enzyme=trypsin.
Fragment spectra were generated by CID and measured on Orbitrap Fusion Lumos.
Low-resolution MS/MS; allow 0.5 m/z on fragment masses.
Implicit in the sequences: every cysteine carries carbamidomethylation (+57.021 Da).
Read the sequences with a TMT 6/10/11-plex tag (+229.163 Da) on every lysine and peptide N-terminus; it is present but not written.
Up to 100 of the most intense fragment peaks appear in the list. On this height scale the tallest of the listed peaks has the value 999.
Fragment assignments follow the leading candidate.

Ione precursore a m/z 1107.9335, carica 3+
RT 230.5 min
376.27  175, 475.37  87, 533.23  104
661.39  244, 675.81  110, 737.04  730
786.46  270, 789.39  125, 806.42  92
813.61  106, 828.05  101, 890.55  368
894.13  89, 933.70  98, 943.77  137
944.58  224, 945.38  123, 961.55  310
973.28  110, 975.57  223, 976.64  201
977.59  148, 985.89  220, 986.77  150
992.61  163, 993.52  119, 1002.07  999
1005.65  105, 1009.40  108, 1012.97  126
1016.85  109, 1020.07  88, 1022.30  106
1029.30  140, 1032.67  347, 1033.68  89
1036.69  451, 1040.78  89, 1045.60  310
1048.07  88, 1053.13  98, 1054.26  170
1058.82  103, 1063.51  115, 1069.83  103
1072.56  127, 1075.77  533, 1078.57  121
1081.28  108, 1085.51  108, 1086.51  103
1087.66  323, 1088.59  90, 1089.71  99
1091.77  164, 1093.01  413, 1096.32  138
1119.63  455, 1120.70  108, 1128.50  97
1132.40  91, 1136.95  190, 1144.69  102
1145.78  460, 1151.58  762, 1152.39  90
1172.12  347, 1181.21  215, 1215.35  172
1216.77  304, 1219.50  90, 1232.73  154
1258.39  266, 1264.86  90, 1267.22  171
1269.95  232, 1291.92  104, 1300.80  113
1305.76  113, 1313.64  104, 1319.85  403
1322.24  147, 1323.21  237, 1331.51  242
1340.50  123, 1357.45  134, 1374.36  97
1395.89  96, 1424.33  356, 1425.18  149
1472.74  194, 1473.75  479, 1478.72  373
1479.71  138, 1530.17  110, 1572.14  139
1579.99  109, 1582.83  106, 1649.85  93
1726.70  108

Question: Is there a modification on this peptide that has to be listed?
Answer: No modifications to list.

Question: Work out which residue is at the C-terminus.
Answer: It is lysine (K).

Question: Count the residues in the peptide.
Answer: Length: 26 residues.

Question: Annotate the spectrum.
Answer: {"y1+": 376.27, "y2+": 475.37, "y3+": 661.39, "y4+": 789.39, "y5+": 890.55, "y6+": 961.55, "y7+": 1032.67, "y8+": 1119.63, "y9+": 1232.73, "y10+": 1319.85, "y13+": 1649.85, "y18++": 1096.32, "b3+": 533.23, "b11+": 1472.74, "b11++": 737.04, "b12++": 786.46, "b14++": 894.13, "b16++": 1002.07, "b17++": 1045.60, "b20++": 1181.21, "b21++": 1216.77, "b22++": 1267.22, "b23++": 1331.51, "b24++": 1424.33, "b25++": 1473.75, "b17-H2O++": 1036.69, "b20-H2O++": 1172.12, "b15++ or y6-NH3+": 944.58, "y19++ or b19++": 1145.78, "y7+ M+1": 1033.68, "y8+ M+1": 1120.70}

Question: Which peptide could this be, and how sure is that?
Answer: TSDRLETVILDVTNTDSISAATQWVK
How sure: very high, 99%
Competing matches: none close

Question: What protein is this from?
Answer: 17-beta-hydroxysteroid dehydrogenase type 6 (Hsd17b6, O54753), residues 73 to 98 (shared; other genes: 3).